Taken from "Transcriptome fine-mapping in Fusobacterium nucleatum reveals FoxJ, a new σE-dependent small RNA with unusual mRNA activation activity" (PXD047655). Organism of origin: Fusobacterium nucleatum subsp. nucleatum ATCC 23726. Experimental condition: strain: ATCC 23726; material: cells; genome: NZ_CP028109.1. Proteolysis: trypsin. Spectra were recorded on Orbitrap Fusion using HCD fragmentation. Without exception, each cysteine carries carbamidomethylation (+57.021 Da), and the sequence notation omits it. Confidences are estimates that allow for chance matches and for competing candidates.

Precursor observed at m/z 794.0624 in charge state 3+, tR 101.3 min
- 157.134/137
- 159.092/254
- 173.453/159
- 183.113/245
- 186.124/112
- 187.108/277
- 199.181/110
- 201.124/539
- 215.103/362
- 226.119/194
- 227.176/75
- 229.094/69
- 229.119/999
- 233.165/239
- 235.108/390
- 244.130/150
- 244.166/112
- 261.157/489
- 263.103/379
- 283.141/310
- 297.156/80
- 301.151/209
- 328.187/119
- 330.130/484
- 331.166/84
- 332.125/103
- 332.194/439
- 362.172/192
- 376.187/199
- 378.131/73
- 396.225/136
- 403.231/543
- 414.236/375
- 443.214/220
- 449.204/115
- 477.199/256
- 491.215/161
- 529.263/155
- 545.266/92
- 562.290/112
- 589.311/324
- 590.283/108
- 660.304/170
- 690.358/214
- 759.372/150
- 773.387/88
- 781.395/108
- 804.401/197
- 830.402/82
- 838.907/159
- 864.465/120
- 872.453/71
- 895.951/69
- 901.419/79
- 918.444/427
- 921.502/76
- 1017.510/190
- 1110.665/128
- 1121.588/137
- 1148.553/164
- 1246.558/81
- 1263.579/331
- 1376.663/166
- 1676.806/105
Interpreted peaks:
- imm W, 159.092
- a2, 201.124
- b2, 229.119
- y2-NH3, 244.130
- y2, 261.157
- b3, 328.187
- internal DVD, 330.130
- y3, 332.194
- internal VDF, 362.172
- internal DFI, 376.187
- y4, 403.231
- internal GKLD, 414.236
- b4, 443.214
- internal DVDF, 477.199
- a5, 562.290
- y5, 589.311
- b5, 590.283
- y6, 690.358
- y14-H2O 2+, 773.387
- y7, 804.401
- y15-H2O 2+, 830.402
- y16 2+, 895.951
- y8-NH3, 901.419
- y8, 918.444
Candidate peptides: {"IDVDFINGKLDMTNNTWAANK": "confident"}
Share of listed intensity explained: 52% | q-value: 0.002 | Precursor neutral mass: 2379.165 Da